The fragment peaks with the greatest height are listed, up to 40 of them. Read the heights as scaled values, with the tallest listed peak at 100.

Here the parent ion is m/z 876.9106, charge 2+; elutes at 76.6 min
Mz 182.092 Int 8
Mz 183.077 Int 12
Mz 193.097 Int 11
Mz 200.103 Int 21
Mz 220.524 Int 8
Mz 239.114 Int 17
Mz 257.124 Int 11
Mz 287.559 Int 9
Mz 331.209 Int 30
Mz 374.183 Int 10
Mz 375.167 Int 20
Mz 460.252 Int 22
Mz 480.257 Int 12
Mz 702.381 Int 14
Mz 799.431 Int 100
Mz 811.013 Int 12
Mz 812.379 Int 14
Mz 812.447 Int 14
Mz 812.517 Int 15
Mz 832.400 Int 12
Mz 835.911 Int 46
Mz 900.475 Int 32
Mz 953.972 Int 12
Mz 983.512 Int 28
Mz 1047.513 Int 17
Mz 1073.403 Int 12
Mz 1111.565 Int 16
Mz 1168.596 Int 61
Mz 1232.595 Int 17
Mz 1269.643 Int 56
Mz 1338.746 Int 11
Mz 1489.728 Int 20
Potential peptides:
  QAGYTGQM(+15.99)TPLEEGVR (almost certain)
Formula: C73H117N21O27S; Monoisotopic mass: 1751.8148 Da; Error: -4.7 ppm; Share of listed intensity explained: 66%; Protein match: ADP-L-glycero-D-manno-heptose-6-epimerase (rfaD, Q8KCZ9); Location: 295-310; Precursor neutral mass: 1751.807 Da; Residues the ladder does not order: Q1-A2, Y4-T5, G6-Q7, L11-E12, G14-R16
Peak assignments:
331.209: y3
460.252: y4
702.381: y6
799.431: y7
900.475: y8
1047.513: y9
1232.595: y11
200.103: b2
257.124: b3
983.512: y9-CH4SO
1168.596: y11-CH4SO
1269.643: y12-CH4SO
1489.728: y14-CH4SO
182.092: b2-H2O
183.077: b2-NH3
239.114: b3-H2O

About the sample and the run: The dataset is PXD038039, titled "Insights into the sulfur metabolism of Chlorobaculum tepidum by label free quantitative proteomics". Sample from Chlorobaculum tepidum TLS. The sample: material: whole cell lysate; time: 40 hours post incubation. Proteins were digested with trypsin. Fragmentation technique: HCD.